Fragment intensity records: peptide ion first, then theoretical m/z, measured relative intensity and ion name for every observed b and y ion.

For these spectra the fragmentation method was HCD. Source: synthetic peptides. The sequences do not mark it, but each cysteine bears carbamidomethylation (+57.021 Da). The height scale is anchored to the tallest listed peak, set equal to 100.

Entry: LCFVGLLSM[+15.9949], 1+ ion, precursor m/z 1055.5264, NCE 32
166.053 (24%) <y1>
253.085 (100%) <y2>
274.122 (74%) <b2>
366.169 (37%) <y3>
421.190 (71%) <b3>
479.253 (8%) <y4>
520.259 (10%) <b4>
536.275 (17%) <y5>
577.280 (50%) <b5>
635.343 (8%) <y6>
690.364 (51%) <b6>
782.412 (5%) <y7>
803.448 (7%) <b7>

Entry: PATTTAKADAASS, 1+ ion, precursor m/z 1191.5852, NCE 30
270.145 (24%) <b3>
472.240 (26%) <b5>
543.277 (56%) <b6>
649.315 (72%) <y7>
671.372 (84%) <b7>
720.352 (39%) <y8>
742.409 (94%) <b8>
857.436 (88%) <b9>
922.448 (19%) <y10>
928.473 (81%) <b10>
999.511 (100%) <b11>
1086.543 (38%) <b12>

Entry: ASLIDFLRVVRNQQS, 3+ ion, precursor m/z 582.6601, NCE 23
106.050 (2%) <y1>
159.076 (17%) <b2>
272.160 (10%) <b3>
385.245 (7%) <b4>
458.766 (2%) <b8^2>
493.778 (3%) <y8^2>
500.271 (1%) <b5>
550.320 (4%) <y9^2>
623.854 (11%) <y10^2>
632.311 (2%) <y5>
681.368 (87%) <y11^2>
731.379 (1%) <y6>
737.910 (100%) <y12^2>
756.936 (3%) <b13^2>
794.452 (63%) <y13^2>
820.965 (5%) <b14^2>
830.448 (1%) <y7>
837.968 (18%) <y14^2>

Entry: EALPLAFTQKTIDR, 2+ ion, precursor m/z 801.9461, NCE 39
175.119 (80%) <y1>
201.087 (100%) <b2>
290.146 (9%) <y2>
314.171 (8%) <b3>
403.230 (10%) <y3>
411.224 (10%) <b4>
431.243 (8%) <y7^2>
504.278 (28%) <y4>
504.777 (10%) <y8^2>
540.296 (16%) <y9^2>
595.345 (1%) <b6>
596.838 (10%) <y10^2>
632.373 (25%) <y5>
645.364 (26%) <y11^2>
701.906 (2%) <y12^2>
742.413 (3%) <b7>
760.431 (23%) <y6>
843.461 (4%) <b8>
861.479 (51%) <y7>
1008.547 (57%) <y8>
1079.584 (71%) <y9>
1192.668 (27%) <y10>
1289.721 (74%) <y11>
1402.805 (2%) <y12>

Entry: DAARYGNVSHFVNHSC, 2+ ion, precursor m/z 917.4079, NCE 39
179.048 (22%) <y1>
187.071 (30%) <b2>
258.108 (14%) <b3>
266.081 (39%) <y2>
403.139 (56%) <y3>
414.210 (29%) <b4>
424.206 (4%) <b8^2>
467.723 (8%) <b9^2>
517.182 (21%) <y4>
536.252 (70%) <b10^2>
577.273 (4%) <b5>
609.786 (28%) <b11^2>
616.251 (8%) <y5>
634.294 (6%) <b6>
659.320 (10%) <b12^2>
716.342 (10%) <b13^2>
748.337 (30%) <b7>
763.319 (6%) <y6>
784.871 (3%) <b14^2>
828.387 (2%) <b15^2>
847.406 (27%) <b8>
900.378 (7%) <y7>
934.438 (100%) <b9>
987.410 (2%) <y8>
1071.497 (33%) <b10>
1218.565 (16%) <b11>
1317.633 (13%) <b12>
1431.676 (21%) <b13>

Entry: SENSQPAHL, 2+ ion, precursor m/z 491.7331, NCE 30
217.082 (60%) <b2>
269.161 (34%) <y2>
331.125 (9%) <b3>
340.198 (6%) <y3>
383.696 (3%) <y7^2>
418.157 (10%) <b4>
437.251 (100%) <y4>
546.215 (2%) <b5>
565.309 (6%) <y5>
652.341 (27%) <y6>
766.384 (66%) <y7>

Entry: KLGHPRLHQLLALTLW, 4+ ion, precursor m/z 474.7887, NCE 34
205.097 (89%) <y1>
318.181 (14%) <y2>
356.546 (11%) <b9^3>
394.240 (14%) <b10^3>
431.935 (11%) <b11^3>
436.267 (11%) <b4>
455.614 (7%) <b12^3>
470.285 (7%) <b8^2>
534.315 (29%) <b9^2>
590.857 (57%) <b10^2>
647.399 (54%) <b11^2>
682.917 (100%) <b12^2>
739.459 (29%) <b13^2>
789.983 (7%) <b14^2>

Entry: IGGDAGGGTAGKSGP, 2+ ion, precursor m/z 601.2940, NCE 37
116.071 (82%) <y1>
171.113 (75%) <b2>
173.092 (51%) <y2>
228.134 (37%) <b3>
260.124 (25%) <y3>
309.166 (2%) <y7^2>
343.161 (65%) <b4>
388.219 (46%) <y4>
394.698 (1%) <y10^2>
414.198 (8%) <b5>
430.217 (2%) <y11^2>
445.241 (100%) <y5>
471.220 (5%) <b6>
516.278 (54%) <y6>
528.241 (3%) <b7>
544.752 (2%) <y14^2>
585.263 (3%) <b8>
617.325 (32%) <y7>
674.347 (36%) <y8>
686.310 (2%) <b9>
731.368 (43%) <y9>
757.348 (2%) <b10>
788.390 (91%) <y10>
814.369 (2%) <b11>
859.427 (36%) <y11>
942.464 (2%) <b12>
974.454 (10%) <y12>
1029.496 (4%) <b13>
1031.475 (11%) <y13>
1086.517 (4%) <b14>
1088.497 (39%) <y14>